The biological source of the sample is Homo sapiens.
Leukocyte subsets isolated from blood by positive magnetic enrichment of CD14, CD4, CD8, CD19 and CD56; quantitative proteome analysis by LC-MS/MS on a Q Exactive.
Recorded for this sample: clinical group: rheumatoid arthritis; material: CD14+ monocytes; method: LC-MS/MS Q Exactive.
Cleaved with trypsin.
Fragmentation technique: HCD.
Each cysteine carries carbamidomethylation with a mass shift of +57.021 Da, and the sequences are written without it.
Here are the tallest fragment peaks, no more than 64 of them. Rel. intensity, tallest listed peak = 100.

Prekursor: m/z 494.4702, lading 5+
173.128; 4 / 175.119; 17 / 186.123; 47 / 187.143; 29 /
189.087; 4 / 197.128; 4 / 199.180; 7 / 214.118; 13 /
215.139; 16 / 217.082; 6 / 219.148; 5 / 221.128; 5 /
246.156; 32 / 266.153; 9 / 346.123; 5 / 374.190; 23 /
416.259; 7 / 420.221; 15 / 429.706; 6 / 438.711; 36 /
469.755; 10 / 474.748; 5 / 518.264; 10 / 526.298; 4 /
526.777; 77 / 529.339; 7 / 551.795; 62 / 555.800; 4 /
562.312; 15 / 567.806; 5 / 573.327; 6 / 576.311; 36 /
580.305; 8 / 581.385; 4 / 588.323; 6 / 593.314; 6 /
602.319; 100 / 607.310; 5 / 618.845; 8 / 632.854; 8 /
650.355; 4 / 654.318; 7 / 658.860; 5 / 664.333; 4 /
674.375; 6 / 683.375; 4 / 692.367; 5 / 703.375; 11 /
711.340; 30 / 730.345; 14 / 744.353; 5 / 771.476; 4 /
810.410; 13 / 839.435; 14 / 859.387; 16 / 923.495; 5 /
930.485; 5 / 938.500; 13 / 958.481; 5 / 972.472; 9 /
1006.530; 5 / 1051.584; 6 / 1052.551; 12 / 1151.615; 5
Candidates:
1. NVKGPVREGDVLTLLESEREAR picked at isotope +1: 90%
Modified residues: none; Elemental formula: C104H179N33O36; Calculated monoisotopic mass: 2466.3190 Da; Explained intensity: 71%; Bonds covered: 10 of 21; From protein: Small ribosomal subunit protein eS28 (RPS28, P62857); Residues: 45-66; Stretches of unproven order: N1-V2, K3-D10, S17-E18, R19-E20
Peak annotations:
y1+	175.12
a2+	186.12
internal-LT-CO	187.14
internal-ES-CO	189.09
internal-PV	197.13
b2+	214.12
internal-LT	215.14
internal-ES	217.08
y2+	246.16
y4++	266.15
internal-ESE	346.12
y6++	374.19
y7-H2O++	429.71
y7++	438.71
b10-NH3++	518.26
b10++	526.78
y9++	551.80
b11++	576.31
y10-H2O++	593.31
y10++	602.32
b12++	632.85
internal-PVREGD	654.32
y11++	658.86
b13-H2O++	674.38
b13++	683.38
y6-NH3+	730.35
y7-NH3+	859.39
y8-NH3+	972.47
b10+	1052.55
b11+	1151.62